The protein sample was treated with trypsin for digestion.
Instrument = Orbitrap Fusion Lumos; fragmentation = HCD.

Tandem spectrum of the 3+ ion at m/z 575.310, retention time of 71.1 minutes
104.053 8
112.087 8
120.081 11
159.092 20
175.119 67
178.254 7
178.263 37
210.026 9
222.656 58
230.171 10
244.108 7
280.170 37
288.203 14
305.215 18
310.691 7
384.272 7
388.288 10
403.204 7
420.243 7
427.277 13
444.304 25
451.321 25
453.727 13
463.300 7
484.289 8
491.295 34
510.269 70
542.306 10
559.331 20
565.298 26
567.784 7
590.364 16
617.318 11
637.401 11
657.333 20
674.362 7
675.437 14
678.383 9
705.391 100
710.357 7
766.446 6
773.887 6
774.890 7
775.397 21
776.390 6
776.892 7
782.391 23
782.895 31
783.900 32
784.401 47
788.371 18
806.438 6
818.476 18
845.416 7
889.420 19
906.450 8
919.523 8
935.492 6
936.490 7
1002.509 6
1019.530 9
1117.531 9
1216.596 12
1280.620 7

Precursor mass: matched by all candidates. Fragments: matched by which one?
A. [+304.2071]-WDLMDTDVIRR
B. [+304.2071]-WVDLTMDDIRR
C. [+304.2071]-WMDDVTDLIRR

B = [+304.2071]-WVDLTMDDIRR. Matches among the b and y ions: 7 for A, 19 for B and 7 for C.

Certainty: 0.99
Assigned peaks: 705.391 b3, 510.269 y8(2+), 175.119 y1, 222.656 y3(2+), 280.170 y4(2+), 491.295 b1, 444.304 y3, 159.092 immonium W, 657.333 y5-NH3, 559.331 y4, 889.420 y7-NH3, 818.476 b4, 788.371 y6-NH3, 305.215 whole tag, 590.364 b2, 453.727 y7(2+), 427.277 y3-NH3, 1216.596 y10-NH3, 617.318 y10(2+), 542.306 y4-NH3, 1117.531 y9-NH3, 1019.530 y8, 112.087 immonium R-NH3, 104.053 immonium M, 919.523 b5, 906.450 y7, 463.300 a1, 403.204 y6(2+), 1280.620 b8, 567.784 y9(2+), 674.362 y5, 1002.509 y8-NH3